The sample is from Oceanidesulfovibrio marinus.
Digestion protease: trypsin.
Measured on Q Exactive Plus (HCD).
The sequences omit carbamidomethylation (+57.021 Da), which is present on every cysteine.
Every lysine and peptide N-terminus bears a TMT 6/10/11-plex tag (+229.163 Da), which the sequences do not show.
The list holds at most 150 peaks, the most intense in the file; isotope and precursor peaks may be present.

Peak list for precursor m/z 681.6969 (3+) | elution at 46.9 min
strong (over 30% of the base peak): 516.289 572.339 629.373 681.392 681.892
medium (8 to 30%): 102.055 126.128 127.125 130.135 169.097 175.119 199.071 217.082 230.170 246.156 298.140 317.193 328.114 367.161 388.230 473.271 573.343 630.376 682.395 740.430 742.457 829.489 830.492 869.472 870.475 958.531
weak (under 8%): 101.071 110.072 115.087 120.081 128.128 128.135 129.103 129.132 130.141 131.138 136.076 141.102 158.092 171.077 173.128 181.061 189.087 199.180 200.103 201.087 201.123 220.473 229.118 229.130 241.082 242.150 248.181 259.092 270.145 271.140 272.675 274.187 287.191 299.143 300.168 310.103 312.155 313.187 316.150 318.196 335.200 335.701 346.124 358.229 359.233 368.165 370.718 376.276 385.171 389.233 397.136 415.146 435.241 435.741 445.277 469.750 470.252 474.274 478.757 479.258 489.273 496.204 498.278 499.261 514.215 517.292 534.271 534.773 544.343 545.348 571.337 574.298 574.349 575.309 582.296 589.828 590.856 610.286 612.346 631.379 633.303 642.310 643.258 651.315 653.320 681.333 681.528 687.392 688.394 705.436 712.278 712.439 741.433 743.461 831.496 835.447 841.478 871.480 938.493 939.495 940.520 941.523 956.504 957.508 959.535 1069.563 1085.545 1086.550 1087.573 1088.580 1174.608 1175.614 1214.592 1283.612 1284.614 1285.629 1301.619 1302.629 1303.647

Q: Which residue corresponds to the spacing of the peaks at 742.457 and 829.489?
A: The observed gap, 87.032, agrees with the residue mass of serine (S), 87.032.

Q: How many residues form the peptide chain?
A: Its length is 17 residues.

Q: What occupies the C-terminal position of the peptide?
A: Residue: arginine (R).

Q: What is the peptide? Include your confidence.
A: GWVPAESEESLLQAAAR
Chance of being right: 99%
Next best: nothing close

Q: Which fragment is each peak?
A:
m/z 572.339: b3
m/z 629.373: y6
m/z 516.289: y5
m/z 573.343: b3 isotope
m/z 388.230: y4
m/z 829.489: y8
m/z 869.472: b6
m/z 298.140: int. PAE
m/z 175.119: y1
m/z 473.271: b2
m/z 102.055: immonium E
m/z 740.430: b5
m/z 217.082: int. ES
m/z 246.156: y2
m/z 958.531: y9
m/z 199.071: int. ES-H2O
m/z 317.193: y3
m/z 742.457: y7
m/z 630.376: y6 isotope
m/z 169.097: int. PA
m/z 130.135: reporter ion
m/z 870.475: b6 isotope
m/z 830.492: y8 isotope
m/z 127.125: reporter ion
m/z 230.170: intact tag
m/z 328.114: int. ESE-H2O
m/z 126.128: reporter ion
m/z 956.504: b7
m/z 517.292: y5 isotope
m/z 1283.612: b10-H2O
m/z 544.343: a3
m/z 959.535: y9 isotope
m/z 741.433: b5 isotope
m/z 346.124: int. ESE
m/z 131.138: reporter ion
m/z 129.132: reporter ion
m/z 189.087: int. ES-CO
m/z 130.141: reporter ion
m/z 1174.608: y11
m/z 499.261: y5-NH3
m/z 938.493: b7-H2O
m/z 128.135: reporter ion
m/z 259.092: int. EE
m/z 1087.573: y10
m/z 141.102: int. PA-CO
m/z 1085.545: b8
m/z 743.461: y7 isotope
m/z 643.258: int. PAESEE
m/z 242.150: int. LQ
m/z 241.082: int. EE-H2O
m/z 1284.614: b10-H2O isotope
m/z 474.274: b2 isotope
m/z 385.171: int. PAES
m/z 389.233: y4 isotope
m/z 158.092: y1-NH3
m/z 201.123: int. SL
m/z 940.520: y9-H2O
m/z 1175.614: y11 isotope
m/z 1086.550: b8 isotope
m/z 574.349: b3 2nd isotope
m/z 957.508: b7 isotope
m/z 841.478: a6
m/z 229.130: y2-NH3
m/z 299.143: int. PAE isotope
m/z 939.495: b7-H2O isotope
m/z 514.215: int. PAESE
m/z 287.191: b1
m/z 173.128: int. SL-CO
m/z 712.439: a5
m/z 1088.580: y10 isotope
m/z 1301.619: b10
m/z 631.379: y6 2nd isotope
m/z 871.480: b6 2nd isotope
m/z 445.277: a2
m/z 612.346: y6-NH3
m/z 1214.592: b9
m/z 313.187: int. LQA
m/z 545.348: a3 isotope
m/z 200.103: int. QA
m/z 941.523: y9-H2O isotope
m/z 300.168: y3-NH3
m/z 1303.647: y12
m/z 271.140: int. QAA
m/z 1302.629: b10 isotope
m/z 831.496: y8 2nd isotope
m/z 201.087: int. AE
m/z 318.196: y3 isotope
m/z 101.071: immonium Q
m/z 1069.563: y10-H2O
m/z 128.128: reporter ion

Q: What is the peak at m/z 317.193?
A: The signal at m/z 317.193 is annotated y3: the last 3 residues (AAR), charge 1+.